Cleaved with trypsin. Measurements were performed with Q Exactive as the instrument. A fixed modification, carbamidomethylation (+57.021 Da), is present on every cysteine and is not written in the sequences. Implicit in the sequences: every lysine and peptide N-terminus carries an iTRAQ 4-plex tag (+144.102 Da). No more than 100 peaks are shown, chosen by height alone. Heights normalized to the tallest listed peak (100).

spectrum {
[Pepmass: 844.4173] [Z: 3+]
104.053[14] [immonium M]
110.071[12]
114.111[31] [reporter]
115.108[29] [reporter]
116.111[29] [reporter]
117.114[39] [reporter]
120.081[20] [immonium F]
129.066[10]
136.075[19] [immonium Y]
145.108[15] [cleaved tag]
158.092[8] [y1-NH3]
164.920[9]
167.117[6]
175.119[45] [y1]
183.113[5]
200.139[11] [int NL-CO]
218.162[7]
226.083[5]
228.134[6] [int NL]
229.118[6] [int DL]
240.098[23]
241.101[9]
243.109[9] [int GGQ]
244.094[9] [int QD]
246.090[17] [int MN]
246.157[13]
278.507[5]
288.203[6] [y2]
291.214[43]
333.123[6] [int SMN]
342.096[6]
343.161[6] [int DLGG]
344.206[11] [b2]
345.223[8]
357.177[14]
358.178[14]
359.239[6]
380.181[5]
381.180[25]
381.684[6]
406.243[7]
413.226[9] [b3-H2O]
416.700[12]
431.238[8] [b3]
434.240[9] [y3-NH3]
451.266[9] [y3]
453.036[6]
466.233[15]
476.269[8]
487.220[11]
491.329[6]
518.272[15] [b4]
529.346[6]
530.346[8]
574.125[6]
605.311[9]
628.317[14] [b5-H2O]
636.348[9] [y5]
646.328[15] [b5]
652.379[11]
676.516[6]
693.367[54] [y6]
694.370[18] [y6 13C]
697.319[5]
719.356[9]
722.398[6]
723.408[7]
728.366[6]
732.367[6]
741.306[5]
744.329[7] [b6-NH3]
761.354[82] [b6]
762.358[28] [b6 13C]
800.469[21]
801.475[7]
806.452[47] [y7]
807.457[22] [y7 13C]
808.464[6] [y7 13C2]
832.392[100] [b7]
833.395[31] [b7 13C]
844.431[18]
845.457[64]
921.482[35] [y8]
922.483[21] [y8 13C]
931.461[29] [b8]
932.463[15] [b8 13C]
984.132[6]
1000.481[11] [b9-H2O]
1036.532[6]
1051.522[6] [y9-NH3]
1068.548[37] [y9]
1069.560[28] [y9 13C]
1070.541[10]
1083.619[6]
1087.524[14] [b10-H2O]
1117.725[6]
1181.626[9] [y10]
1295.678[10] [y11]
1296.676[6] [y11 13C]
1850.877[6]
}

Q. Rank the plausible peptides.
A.
1) AQSSQDAVSSMNLFDLGGQYLR	very strong, 99%

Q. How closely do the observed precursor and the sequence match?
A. A theoretical m/z of 844.4154 puts the error at +2.2 ppm.

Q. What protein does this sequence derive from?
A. Poly(U)-binding-splicing factor PUF60 (Puf60, Q3UEB3), residues 282 to 303.